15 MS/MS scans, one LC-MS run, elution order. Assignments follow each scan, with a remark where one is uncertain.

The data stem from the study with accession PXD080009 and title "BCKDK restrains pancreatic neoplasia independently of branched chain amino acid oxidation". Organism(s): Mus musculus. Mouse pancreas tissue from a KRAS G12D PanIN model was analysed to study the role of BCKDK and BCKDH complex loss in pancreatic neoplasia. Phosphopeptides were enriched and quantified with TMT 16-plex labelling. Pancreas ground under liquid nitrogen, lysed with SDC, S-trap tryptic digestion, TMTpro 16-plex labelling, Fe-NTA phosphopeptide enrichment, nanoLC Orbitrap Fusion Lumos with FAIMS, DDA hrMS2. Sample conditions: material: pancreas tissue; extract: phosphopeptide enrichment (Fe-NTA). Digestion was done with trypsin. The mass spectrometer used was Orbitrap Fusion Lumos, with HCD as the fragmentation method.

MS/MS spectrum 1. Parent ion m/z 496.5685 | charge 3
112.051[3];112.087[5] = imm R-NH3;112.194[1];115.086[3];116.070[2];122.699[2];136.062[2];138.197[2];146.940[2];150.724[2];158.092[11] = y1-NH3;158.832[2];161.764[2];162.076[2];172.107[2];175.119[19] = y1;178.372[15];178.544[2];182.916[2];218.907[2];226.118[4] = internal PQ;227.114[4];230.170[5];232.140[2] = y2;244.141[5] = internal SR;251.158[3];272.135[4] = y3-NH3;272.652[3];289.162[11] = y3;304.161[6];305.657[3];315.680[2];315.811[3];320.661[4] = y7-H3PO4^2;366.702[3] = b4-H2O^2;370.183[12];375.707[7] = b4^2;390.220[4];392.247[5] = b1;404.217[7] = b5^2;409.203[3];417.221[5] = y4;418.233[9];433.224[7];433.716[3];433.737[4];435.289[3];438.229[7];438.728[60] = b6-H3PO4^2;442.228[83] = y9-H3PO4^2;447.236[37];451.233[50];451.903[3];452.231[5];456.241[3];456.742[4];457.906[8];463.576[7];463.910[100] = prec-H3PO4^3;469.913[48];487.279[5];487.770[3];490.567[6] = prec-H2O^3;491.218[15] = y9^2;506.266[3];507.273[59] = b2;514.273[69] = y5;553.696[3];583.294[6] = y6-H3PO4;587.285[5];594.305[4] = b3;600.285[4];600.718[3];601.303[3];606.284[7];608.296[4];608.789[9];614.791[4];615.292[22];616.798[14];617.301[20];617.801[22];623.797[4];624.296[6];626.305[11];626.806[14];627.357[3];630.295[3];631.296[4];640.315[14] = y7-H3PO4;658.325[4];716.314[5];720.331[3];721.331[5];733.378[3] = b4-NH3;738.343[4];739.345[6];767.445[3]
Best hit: [TMTpro]-SDSRGS[Phospho]PQGGR
Confidence in the match: 99%
Formula: C49[13C]7H96N19[15N]2O24P
Error: -0.9 ppm
Share of listed intensity explained: 51%
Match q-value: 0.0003

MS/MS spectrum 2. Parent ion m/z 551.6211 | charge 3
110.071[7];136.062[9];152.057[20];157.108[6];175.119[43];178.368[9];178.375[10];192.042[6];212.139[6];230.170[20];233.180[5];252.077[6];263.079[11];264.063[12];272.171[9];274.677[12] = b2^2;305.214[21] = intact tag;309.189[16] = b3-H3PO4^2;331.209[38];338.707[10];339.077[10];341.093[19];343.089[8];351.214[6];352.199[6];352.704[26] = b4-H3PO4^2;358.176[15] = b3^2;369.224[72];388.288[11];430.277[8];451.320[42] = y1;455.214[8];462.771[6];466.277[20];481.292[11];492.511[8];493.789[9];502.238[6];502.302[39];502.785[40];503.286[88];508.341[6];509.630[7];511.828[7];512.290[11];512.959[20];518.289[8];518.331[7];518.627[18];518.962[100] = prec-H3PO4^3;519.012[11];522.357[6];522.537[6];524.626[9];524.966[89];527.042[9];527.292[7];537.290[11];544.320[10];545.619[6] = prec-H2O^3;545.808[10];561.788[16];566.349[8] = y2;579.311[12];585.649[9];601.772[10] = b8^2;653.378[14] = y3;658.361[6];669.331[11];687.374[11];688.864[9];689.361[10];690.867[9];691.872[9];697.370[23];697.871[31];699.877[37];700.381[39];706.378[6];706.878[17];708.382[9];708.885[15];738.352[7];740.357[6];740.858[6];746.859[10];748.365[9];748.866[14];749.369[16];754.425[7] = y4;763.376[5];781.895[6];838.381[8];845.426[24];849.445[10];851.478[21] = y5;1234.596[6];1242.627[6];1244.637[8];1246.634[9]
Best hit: [TMTpro]-SRS[Phospho]SPTSDK[TMTpro]
Confidence in the match: 80%
Competing matches: [TMTpro]-S[Phospho]RSSPTSDK[TMTpro] - 15%
The peaks do not settle the modification site.

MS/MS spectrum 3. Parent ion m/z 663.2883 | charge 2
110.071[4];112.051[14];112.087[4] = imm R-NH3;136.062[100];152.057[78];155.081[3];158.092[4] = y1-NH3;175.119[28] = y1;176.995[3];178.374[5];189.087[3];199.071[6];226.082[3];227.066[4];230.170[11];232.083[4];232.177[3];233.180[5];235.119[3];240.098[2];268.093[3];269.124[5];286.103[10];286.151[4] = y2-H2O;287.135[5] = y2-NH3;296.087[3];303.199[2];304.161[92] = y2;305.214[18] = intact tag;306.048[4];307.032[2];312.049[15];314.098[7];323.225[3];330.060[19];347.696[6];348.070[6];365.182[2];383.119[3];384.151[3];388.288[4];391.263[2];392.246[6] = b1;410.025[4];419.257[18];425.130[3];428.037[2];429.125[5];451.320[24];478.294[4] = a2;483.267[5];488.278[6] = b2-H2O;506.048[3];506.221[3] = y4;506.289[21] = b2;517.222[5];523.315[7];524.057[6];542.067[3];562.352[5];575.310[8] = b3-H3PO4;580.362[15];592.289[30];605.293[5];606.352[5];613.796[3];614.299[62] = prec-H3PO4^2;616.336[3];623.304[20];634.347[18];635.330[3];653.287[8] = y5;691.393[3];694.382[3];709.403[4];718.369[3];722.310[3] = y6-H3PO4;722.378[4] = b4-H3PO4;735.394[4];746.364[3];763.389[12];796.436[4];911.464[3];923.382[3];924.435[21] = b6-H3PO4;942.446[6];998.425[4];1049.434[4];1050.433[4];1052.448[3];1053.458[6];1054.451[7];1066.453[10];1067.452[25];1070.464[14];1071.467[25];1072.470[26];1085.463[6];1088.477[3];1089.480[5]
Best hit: [TMTpro]-SNS[Phospho]FSDER
Confidence in the match: 99%
Formula: C45[13C]7H82N13[15N]2O23P
Error: -0.1 ppm
Share of listed intensity explained: 29%
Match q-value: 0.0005

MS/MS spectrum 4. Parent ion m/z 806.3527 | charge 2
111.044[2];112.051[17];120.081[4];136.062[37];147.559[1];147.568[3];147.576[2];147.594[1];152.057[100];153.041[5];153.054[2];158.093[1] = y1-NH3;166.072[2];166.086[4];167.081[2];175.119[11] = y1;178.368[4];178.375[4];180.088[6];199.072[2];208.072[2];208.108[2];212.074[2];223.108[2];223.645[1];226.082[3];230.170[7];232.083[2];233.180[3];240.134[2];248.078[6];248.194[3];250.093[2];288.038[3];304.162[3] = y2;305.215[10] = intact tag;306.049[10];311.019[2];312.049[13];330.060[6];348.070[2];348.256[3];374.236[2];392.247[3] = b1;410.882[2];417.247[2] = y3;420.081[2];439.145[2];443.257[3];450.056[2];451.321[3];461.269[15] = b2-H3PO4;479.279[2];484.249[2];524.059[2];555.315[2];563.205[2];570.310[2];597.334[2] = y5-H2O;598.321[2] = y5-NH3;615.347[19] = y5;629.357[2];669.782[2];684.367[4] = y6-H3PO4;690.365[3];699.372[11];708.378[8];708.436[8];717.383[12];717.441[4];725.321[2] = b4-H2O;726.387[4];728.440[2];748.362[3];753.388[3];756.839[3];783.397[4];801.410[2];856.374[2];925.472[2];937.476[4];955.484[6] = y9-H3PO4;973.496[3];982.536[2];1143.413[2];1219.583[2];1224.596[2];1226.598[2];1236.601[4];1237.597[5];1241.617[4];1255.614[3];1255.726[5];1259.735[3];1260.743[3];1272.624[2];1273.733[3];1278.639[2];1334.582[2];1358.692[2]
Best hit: [TMTpro]-SS[Phospho]PSSS[Phospho]PTLER
Confidence in the match: 75%
Competing matches: [TMTpro]-SS[Phospho]PS[Phospho]SSPTLER - 10%
The peaks do not settle the modification site.

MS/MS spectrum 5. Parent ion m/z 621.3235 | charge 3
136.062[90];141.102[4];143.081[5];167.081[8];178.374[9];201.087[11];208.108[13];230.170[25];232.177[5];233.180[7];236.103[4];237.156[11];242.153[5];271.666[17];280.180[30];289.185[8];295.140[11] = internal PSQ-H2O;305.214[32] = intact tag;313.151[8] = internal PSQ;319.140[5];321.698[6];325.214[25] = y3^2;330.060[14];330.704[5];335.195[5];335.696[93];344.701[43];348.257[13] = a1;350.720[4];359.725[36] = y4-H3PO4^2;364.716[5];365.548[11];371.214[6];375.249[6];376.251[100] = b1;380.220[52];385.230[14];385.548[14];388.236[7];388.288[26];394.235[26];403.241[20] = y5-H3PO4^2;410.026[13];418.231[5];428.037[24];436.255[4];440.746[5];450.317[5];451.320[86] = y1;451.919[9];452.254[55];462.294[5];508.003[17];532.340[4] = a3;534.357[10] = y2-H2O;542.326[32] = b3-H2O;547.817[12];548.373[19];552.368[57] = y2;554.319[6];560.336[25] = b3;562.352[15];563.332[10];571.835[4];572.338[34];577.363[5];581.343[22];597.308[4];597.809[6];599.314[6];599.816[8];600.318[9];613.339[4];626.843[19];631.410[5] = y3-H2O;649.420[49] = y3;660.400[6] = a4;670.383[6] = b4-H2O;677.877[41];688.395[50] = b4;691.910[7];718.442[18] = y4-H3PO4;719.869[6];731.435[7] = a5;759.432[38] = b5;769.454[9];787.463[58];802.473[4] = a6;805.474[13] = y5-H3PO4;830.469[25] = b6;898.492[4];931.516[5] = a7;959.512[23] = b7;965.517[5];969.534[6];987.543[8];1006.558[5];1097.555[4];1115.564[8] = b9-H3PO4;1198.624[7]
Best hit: [TMTpro]-APSQAAESS[Phospho]PTK[TMTpro]
Confidence in the match: 95%
Formula: C64[13C]14H131N16[15N]4O29P
Error: +0.4 ppm
Share of listed intensity explained: 40%

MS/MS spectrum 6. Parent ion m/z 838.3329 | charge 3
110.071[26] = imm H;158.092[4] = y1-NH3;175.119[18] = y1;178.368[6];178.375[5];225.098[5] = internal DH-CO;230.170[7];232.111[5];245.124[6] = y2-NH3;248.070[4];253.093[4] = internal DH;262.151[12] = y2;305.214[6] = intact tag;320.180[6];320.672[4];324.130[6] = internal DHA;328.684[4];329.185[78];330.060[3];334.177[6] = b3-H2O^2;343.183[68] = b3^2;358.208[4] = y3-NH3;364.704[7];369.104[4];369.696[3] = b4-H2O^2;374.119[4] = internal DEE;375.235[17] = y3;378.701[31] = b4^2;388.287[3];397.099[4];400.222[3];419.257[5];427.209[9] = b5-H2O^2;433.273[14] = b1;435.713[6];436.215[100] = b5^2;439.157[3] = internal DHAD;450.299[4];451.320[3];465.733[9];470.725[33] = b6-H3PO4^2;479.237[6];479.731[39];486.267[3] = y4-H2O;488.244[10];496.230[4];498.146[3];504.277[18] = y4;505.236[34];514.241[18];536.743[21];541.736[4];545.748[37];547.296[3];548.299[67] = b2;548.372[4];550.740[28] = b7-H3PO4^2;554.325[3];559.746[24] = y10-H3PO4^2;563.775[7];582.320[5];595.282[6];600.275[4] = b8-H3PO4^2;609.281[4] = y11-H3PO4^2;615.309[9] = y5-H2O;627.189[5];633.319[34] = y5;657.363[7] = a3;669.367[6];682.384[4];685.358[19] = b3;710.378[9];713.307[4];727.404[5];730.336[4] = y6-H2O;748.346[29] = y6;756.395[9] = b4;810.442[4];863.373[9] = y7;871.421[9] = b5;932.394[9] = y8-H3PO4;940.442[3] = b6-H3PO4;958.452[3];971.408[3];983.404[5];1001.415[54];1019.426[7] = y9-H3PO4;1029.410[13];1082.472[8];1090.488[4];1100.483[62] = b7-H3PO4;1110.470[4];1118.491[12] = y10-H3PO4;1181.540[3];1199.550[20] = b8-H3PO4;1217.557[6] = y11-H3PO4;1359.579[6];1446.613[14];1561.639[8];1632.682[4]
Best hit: [TMTpro]-QDHADS[Phospho]C[Carbamidomethyl]VVSS[Phospho]DDEELSR
Confidence in the match: 70%
Competing matches: [TMTpro]-QDHADS[Phospho]C[Carbamidomethyl]VVS[Phospho]SDDEELSR - 20%; [TMTpro]-QDHADSC[Carbamidomethyl]VVS[Phospho]S[Phospho]DDEELSR - 5%
The peaks do not settle the modification site.

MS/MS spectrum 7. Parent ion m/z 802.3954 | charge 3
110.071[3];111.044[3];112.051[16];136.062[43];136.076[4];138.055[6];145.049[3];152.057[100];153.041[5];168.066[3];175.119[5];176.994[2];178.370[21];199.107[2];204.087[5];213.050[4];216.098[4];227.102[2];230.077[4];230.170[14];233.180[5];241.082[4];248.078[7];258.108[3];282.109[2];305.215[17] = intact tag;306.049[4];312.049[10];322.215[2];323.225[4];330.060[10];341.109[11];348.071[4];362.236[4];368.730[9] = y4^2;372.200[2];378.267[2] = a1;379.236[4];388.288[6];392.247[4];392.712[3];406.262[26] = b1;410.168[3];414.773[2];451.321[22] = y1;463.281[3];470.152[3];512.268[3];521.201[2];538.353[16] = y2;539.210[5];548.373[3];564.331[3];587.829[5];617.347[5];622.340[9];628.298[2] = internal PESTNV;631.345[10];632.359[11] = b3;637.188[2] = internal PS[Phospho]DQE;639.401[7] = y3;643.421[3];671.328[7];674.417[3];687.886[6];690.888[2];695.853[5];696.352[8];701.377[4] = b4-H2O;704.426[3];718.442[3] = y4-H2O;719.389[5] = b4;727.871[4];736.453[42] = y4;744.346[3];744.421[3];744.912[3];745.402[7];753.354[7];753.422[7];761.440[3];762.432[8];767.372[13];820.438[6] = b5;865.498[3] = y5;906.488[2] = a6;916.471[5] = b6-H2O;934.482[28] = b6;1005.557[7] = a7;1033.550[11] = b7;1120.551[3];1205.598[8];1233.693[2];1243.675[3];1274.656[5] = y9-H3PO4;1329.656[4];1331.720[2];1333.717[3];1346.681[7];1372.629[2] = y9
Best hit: [TMTpro]-TPESTNVPS[Phospho]DQEPTSK[TMTpro]
Confidence in the match: 99%
Formula: C86[13C]14H164N21[15N]4O40P
Error: -0.5 ppm
Share of listed intensity explained: 31%
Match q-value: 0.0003

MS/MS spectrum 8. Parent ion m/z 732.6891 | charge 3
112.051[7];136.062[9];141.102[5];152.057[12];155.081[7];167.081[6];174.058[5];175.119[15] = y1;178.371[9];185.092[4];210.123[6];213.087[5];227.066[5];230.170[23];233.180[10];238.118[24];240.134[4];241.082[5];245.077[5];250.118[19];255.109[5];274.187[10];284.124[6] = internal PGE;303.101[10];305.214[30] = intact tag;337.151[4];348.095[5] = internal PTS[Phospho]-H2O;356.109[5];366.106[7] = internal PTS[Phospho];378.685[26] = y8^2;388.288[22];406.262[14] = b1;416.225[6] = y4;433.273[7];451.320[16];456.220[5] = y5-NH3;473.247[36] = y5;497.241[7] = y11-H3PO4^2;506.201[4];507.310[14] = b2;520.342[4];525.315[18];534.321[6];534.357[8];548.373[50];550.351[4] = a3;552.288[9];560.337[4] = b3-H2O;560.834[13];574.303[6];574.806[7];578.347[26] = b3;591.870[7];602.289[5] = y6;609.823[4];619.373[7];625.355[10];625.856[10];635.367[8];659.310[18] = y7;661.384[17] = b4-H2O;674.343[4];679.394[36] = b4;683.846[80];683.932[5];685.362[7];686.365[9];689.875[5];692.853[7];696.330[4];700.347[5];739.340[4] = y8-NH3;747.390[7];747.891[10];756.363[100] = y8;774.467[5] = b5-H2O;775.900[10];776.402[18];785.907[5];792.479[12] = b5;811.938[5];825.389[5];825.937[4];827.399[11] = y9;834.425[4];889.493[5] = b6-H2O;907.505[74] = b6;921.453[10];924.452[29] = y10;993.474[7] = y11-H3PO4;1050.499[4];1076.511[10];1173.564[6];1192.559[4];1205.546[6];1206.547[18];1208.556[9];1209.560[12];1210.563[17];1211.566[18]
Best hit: [TMTpro]-TTATLDPTS[Phospho]PAPGEGPSGR
Confidence in the match: 98%
Formula: C83[13C]7H148N23[15N]2O36P
Error: +1.0 ppm
Share of listed intensity explained: 42%

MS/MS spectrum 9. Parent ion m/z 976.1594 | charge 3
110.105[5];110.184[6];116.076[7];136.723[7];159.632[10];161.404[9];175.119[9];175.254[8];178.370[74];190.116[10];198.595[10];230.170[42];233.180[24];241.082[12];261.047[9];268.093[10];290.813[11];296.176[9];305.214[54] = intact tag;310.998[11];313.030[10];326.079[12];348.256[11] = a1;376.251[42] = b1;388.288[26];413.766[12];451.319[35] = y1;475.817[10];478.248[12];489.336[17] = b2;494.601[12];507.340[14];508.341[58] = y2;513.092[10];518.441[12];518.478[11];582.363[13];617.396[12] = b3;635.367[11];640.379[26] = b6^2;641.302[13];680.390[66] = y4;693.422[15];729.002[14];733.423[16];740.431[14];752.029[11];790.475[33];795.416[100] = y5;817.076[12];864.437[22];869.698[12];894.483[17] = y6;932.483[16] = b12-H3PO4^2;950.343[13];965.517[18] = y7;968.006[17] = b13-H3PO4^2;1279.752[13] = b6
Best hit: [TMTpro]-AIQK[TMTpro]DDGQS[Phospho]DSQAVDGDGK[TMTpro]
Confidence in the match: 50%
Competing matches: [TMTpro]-AIQK[TMTpro]DDGQSDS[Phospho]QAVDGDGK[TMTpro] - 50%
The peaks do not settle the modification site.

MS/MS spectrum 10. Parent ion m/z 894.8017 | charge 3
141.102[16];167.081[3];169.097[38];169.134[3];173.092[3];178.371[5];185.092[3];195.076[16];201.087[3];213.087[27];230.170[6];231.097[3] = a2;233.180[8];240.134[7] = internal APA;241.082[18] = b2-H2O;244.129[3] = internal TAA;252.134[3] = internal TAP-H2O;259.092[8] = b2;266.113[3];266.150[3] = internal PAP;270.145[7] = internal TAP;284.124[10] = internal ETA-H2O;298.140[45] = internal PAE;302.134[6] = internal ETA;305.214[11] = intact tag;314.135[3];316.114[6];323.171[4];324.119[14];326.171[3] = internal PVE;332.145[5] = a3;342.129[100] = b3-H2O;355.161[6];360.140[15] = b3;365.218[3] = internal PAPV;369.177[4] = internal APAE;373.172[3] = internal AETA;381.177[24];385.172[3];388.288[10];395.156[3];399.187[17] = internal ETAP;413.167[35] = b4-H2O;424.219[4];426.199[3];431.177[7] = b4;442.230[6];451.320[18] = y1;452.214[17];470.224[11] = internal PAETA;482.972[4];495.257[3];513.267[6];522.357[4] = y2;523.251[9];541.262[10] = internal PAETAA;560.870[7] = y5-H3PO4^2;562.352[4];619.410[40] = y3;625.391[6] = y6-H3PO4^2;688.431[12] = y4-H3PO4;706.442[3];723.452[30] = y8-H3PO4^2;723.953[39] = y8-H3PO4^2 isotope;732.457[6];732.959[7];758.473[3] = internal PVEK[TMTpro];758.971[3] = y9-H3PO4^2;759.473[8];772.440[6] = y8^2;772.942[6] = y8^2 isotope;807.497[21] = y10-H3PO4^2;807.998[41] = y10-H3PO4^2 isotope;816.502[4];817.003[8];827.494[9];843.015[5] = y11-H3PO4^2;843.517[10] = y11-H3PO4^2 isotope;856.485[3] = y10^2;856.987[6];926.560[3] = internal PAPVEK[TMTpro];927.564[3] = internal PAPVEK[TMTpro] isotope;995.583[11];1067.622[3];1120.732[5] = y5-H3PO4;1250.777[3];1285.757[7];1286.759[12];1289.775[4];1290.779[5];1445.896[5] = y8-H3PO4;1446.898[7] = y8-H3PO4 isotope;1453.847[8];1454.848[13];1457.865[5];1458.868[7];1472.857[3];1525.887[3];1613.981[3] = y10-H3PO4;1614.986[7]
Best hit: [Acetyl]-SETAPAETAAPAPVEK[TMTpro]S[Phospho]PAK[TMTpro]
Confidence in the match: 99%
Formula: C102[13C]14H191N24[15N]4O41P
Error: +0.8 ppm
Share of listed intensity explained: 60%

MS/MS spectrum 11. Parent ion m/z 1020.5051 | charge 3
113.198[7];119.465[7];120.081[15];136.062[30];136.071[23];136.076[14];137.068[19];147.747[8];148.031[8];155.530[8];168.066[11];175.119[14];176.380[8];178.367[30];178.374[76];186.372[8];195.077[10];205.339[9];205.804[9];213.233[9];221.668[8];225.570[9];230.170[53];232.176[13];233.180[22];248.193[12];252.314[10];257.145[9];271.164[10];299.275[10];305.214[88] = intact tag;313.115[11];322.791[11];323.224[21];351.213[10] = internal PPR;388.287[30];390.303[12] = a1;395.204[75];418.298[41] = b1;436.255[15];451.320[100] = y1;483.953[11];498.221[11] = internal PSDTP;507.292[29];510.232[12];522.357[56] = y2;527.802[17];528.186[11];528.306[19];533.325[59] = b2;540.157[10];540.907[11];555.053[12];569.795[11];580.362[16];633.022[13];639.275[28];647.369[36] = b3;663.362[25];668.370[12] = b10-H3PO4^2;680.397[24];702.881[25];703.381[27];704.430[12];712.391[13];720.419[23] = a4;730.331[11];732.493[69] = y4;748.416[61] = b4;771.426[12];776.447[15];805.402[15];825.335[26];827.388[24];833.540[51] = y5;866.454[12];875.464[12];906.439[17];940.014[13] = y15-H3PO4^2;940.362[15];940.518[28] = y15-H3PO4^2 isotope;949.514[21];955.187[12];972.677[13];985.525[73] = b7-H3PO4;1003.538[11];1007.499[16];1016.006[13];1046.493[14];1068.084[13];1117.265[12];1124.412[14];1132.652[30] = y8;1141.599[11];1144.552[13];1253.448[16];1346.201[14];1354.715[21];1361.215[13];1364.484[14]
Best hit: [TMTpro]-LDNTPAS[Phospho]PPRS[Phospho]PTEPSDTPIAK[TMTpro]
Confidence in the match: 75%
Competing matches: [TMTpro]-LDNTPAS[Phospho]PPRSPT[Phospho]EPSDTPIAK[TMTpro] - 15%; [TMTpro]-LDNTPAS[Phospho]PPRSPTEPS[Phospho]DTPIAK[TMTpro] - 5%
The peaks do not settle the modification site.

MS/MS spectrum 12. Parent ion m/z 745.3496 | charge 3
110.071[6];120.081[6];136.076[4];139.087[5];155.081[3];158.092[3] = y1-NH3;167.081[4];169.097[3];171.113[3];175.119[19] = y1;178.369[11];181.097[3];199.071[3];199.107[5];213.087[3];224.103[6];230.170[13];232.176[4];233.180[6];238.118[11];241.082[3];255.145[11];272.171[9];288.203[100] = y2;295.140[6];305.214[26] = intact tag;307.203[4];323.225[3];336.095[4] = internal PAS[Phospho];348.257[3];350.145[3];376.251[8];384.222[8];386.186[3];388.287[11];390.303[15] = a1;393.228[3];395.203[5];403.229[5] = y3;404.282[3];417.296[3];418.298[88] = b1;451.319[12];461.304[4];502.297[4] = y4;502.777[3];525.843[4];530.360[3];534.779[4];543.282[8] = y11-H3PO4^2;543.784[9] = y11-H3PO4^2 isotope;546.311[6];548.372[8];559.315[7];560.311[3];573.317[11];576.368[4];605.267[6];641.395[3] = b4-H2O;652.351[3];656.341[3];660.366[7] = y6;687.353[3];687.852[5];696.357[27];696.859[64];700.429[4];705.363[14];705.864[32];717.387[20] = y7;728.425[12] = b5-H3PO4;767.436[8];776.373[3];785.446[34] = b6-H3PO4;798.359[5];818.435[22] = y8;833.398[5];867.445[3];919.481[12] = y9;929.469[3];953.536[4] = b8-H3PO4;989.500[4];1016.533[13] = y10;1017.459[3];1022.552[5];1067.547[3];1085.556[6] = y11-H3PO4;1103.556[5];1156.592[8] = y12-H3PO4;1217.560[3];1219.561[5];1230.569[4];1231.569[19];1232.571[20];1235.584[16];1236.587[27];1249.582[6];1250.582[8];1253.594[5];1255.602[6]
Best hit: [TMTpro]-LPSGS[Phospho]GPAS[Phospho]PTTGSAVDIR
Confidence in the match: 65%
Competing matches: [TMTpro]-LPS[Phospho]GSGPAS[Phospho]PTTGSAVDIR - 30%
The peaks do not settle the modification site.

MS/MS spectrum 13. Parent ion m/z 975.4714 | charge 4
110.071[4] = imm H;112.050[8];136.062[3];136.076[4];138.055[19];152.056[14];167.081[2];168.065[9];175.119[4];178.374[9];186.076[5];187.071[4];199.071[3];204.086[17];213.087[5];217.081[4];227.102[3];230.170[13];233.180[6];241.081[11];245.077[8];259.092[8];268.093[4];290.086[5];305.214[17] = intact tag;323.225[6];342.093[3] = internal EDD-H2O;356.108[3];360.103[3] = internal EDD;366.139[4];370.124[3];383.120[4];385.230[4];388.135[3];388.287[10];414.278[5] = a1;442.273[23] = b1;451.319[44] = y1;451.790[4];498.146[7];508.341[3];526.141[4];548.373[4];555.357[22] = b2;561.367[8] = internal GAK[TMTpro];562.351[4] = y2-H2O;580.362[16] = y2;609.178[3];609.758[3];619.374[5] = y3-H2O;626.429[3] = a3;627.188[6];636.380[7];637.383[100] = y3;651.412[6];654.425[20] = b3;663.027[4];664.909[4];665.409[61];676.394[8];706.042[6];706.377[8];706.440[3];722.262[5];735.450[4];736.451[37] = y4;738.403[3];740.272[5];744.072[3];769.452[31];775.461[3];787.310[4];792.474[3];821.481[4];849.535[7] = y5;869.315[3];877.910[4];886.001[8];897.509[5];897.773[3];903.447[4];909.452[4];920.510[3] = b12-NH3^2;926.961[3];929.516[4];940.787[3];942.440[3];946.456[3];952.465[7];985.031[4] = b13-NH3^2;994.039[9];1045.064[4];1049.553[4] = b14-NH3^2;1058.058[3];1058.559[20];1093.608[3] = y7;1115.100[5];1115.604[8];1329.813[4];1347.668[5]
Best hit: [TMTpro]-HIVNGAK[TMTpro]PNTESEEIS[Phospho]S[Phospho]EDDELVGEK[TMTpro]
Confidence in the match: 45%
Competing matches: [TMTpro]-HIVNGAK[TMTpro]PNTES[Phospho]EEIS[Phospho]SEDDELVGEK[TMTpro] - 15%; [TMTpro]-HIVNGAK[TMTpro]PNTES[Phospho]EEISS[Phospho]EDDELVGEK[TMTpro] - 10%; [TMTpro]-HIVNGAK[TMTpro]PNT[Phospho]ES[Phospho]EEISSEDDELVGEK[TMTpro] - 10%
The peaks do not settle the modification site.

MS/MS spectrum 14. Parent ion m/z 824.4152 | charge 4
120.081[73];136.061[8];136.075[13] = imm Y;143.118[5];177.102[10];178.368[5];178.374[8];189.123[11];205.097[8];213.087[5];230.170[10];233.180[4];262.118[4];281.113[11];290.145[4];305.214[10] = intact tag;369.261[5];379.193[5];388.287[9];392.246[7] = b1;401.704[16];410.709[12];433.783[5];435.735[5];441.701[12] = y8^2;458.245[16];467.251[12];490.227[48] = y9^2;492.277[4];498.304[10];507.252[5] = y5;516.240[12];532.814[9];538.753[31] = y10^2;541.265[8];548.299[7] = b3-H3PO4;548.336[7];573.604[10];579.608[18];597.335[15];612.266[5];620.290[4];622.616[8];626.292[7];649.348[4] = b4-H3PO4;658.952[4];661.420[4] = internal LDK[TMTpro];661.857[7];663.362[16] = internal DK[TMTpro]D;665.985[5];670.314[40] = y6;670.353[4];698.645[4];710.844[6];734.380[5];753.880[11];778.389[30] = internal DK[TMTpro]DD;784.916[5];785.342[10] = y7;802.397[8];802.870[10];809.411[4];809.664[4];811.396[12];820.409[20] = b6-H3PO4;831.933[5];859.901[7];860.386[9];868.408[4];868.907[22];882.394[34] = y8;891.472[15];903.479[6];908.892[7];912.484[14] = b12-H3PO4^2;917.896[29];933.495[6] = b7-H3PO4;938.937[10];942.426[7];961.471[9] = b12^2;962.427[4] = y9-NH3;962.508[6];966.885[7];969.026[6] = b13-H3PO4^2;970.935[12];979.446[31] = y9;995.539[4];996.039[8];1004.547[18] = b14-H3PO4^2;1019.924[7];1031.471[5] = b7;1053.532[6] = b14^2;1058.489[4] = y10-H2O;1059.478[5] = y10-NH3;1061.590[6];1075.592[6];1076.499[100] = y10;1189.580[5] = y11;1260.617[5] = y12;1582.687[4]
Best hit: [TMTpro]-SS[Phospho]STGNLLDK[TMTpro]DDLALPPPDYGTSSR
Confidence in the match: 50%
Competing matches: [TMTpro]-SSS[Phospho]TGNLLDK[TMTpro]DDLALPPPDYGTSSR - 40%; [TMTpro]-SSST[Phospho]GNLLDK[TMTpro]DDLALPPPDYGTSSR - 5%
The peaks do not settle the modification site.

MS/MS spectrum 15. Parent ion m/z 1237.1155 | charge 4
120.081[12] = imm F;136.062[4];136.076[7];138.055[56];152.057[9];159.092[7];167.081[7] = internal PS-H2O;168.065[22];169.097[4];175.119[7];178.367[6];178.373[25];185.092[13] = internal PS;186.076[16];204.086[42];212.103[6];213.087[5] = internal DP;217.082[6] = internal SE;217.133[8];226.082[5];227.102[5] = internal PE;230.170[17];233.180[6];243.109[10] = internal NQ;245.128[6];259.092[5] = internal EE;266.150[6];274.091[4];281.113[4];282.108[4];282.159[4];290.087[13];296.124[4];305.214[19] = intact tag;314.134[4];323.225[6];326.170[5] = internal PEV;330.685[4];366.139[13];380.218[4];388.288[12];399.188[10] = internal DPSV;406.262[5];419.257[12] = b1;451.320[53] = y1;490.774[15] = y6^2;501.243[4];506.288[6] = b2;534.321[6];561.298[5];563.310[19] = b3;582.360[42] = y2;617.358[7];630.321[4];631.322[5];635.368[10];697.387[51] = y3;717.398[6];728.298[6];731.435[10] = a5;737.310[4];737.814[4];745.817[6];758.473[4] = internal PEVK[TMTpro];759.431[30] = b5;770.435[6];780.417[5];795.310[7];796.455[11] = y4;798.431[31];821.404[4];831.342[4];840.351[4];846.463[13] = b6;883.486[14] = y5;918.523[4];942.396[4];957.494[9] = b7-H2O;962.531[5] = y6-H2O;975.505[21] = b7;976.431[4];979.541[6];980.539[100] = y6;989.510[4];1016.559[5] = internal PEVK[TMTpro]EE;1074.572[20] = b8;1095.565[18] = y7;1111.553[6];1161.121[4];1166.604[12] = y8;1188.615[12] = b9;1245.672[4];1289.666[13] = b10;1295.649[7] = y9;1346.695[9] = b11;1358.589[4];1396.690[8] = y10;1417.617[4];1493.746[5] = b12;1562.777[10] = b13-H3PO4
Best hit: [TMTpro]-NSGPVSEVNTGFS[Phospho]PEVK[TMTpro]EELNGSFLNQTEADPSVDMK[TMTpro]
Confidence in the match: 85%
Competing matches: [TMTpro]-NSGPVSEVNTGFSPEVK[TMTpro]EELNGS[Phospho]FLNQTEADPSVDMK[TMTpro] - 15%
The peaks do not settle the modification site.
Formula: C192[13C]21H338N47[15N]6O76PS
Error: +2.6 ppm
Share of listed intensity explained: 55%
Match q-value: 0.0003